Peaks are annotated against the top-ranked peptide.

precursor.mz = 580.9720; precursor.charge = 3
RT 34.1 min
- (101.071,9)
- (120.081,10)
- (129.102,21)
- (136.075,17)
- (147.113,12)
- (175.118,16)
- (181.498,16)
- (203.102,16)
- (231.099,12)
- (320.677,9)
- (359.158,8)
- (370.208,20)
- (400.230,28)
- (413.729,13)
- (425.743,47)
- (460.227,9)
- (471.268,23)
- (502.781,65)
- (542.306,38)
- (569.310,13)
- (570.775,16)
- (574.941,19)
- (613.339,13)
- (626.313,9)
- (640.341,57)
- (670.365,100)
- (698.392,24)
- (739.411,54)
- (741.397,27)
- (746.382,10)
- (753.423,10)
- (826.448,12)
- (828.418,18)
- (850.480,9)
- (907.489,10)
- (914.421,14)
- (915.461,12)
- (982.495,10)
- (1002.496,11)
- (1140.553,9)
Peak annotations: {"101.071": "immonium Q", "175.118": "y1", "320.677": "b6++", "370.208": "b7++", "400.230": "y3", "413.729": "b8++", "471.268": "y4", "542.306": "y5", "569.310": "b5", "613.339": "y6", "640.341": "b6", "670.365": "y7", "739.411": "b7", "741.397": "y8", "826.448": "b8", "828.418": "y9", "915.461": "y10", "982.495": "b10-H2O", "1002.496": "y11"}
Best hit: DRSPLAVSSSAGAAAPQR [firm, 99%]
Precursor error: +1.6 ppm
Protein: Transmembrane protein (TGME49_261430, S8F4F9)
Location: 280-297
Taxon: Toxoplasma gondii
Neutral mass: 1739.894 Da

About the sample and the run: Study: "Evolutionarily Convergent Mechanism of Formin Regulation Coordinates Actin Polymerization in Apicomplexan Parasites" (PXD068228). Species sampled: Toxoplasma gondii ME49. Sample details: strain: ME49; extract: in-gel tryptic digest. Proteolysis was carried out with trypsin. MS instrument: Orbitrap Eclipse.